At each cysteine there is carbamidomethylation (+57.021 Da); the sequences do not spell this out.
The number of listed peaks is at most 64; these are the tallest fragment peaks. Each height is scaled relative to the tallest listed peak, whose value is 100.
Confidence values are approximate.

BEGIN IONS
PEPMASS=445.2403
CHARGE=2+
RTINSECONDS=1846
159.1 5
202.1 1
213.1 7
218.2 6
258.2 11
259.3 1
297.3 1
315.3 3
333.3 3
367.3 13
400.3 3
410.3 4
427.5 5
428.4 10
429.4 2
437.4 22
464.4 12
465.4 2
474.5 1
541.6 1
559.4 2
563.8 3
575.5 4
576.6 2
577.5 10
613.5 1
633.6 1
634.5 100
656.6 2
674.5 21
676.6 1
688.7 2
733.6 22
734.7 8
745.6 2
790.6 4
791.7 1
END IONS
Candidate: SNITDAIR
Probability correct: 0.45
Neutral mass: 888.466 Da
What each peak is: 315.3: b3, 575.5: y5, 576.6: y5 iso1, 688.7: y6

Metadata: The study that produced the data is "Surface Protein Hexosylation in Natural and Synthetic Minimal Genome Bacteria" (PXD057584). The study's record names Mycoplasmoides genitalium G37 and Mycoplasma mycoides subsp. capri str. GM12. Sample conditions: strain: JCVI-Syn3A; material: membrane-enriched cell fraction; genotype: synthetic minimal genome; medium: SP4 medium with 3 mg/mL maltose; time: stationary phase; extract: trypsin/Lys-C digest, C18 cleanup. Protease for the digest: trypsin. These spectra were measured on LTQ Orbitrap Velos Pro. Fragment m/z values are accurate only to about 0.5.